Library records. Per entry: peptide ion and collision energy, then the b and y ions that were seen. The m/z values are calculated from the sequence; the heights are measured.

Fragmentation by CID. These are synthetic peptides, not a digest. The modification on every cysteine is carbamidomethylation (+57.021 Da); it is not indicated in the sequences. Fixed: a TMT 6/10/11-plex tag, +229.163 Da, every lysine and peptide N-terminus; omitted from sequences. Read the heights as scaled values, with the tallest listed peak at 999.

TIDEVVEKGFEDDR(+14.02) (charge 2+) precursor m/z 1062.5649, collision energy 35
<pre>
304.162 [140] (y2),
331.218 [50] (b1),
419.188 [70] (y3),
444.302 [60] (b2),
548.231 [20] (y4),
555.293 [30] (y7++),
559.329 [699] (b3),
619.814 [80] (y8++),
669.349 [50] (y9++),
686.908 [40] (b8++),
688.371 [310] (b4),
695.299 [50] (y5),
715.419 [30] (b9++),
718.883 [110] (y10++),
752.321 [240] (y6),
783.404 [719] (y11++),
787.440 [490] (b5),
788.953 [340] (b10++),
840.918 [40] (y12++),
853.474 [90] (b11++),
886.508 [270] (b6),
897.460 [100] (y13++),
910.988 [140] (b12++),
968.501 [809] (b13++),
1015.551 [500] (b7),
1109.579 [470] (y7),
1238.621 [190] (y8),
1337.690 [330] (y9),
1372.809 [250] (b8),
1429.830 [80] (b9),
1436.758 [180] (y10),
1565.801 [539] (y11),
1576.899 [40] (b10),
1680.828 [120] (y12),
1705.941 [140] (b11),
1793.912 [50] (y13),
1820.968 [999] (b12),
1935.995 [699] (b13)
</pre>

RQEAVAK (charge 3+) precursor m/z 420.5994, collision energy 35
<pre>
188.642 [20] (y1++),
193.639 [30] (b1++),
224.160 [20] (y2++),
257.669 [140] (b2++),
273.694 [30] (y3++),
309.213 [20] (y4++),
322.190 [779] (b3++),
357.708 [260] (b4++),
373.734 [20] (y5++),
376.276 [450] (y1),
386.271 [110] (b1),
407.243 [280] (b5++),
442.761 [140] (b6++),
447.313 [999] (y2),
514.330 [30] (b2),
546.381 [360] (y3),
617.418 [360] (y4),
643.372 [30] (b3),
714.410 [60] (b4),
746.461 [40] (y5),
813.478 [30] (b5),
874.520 [20] (y6),
884.515 [30] (b6)
</pre>

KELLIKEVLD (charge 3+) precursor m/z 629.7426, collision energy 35
<pre>
247.129 [30] (y2),
294.218 [61] (b1++),
358.739 [484] (b2++),
415.281 [424] (b3++),
471.823 [999] (b4++),
528.365 [151] (b5++),
587.428 [151] (b1),
706.994 [121] (b6++),
771.515 [212] (b7++),
821.050 [121] (b8++),
829.555 [151] (b3),
832.498 [151] (y5),
942.639 [61] (b4),
945.582 [151] (y6),
1055.723 [30] (b5),
1058.666 [91] (y7),
1171.750 [61] (y8)
</pre>

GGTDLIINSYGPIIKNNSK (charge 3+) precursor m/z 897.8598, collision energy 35
<pre>
344.213 [22] (b2),
376.276 [176] (y1),
445.261 [44] (b3),
463.308 [88] (y2),
524.829 [121] (y5++),
560.288 [790] (b4),
577.351 [110] (y3),
581.371 [154] (y6++),
673.372 [417] (b5),
686.440 [527] (y8++),
691.394 [307] (y4),
714.951 [428] (y9++),
786.456 [702] (b6),
796.482 [176] (y10++),
839.998 [373] (y11++),
899.540 [110] (b7),
953.562 [417] (y13++),
1001.093 [176] (b15++),
1010.104 [209] (y14++),
1013.583 [176] (b8),
1048.651 [362] (y5),
1058.114 [220] (b16++),
1066.646 [999] (y15++),
1100.615 [143] (b9),
1115.136 [198] (b17++),
1124.159 [66] (y16++),
1158.652 [121] (b18++),
1161.736 [198] (y6),
1174.683 [44] (y17++),
1203.194 [22] (y18++),
1263.678 [154] (b10),
1274.820 [44] (y7),
1320.700 [198] (b11),
1371.872 [154] (y8),
1417.752 [44] (b12),
1428.894 [220] (y9),
1530.837 [55] (b13),
1591.957 [33] (y10),
1643.921 [55] (b14),
1678.989 [33] (y11),
1793.032 [44] (y12)
</pre>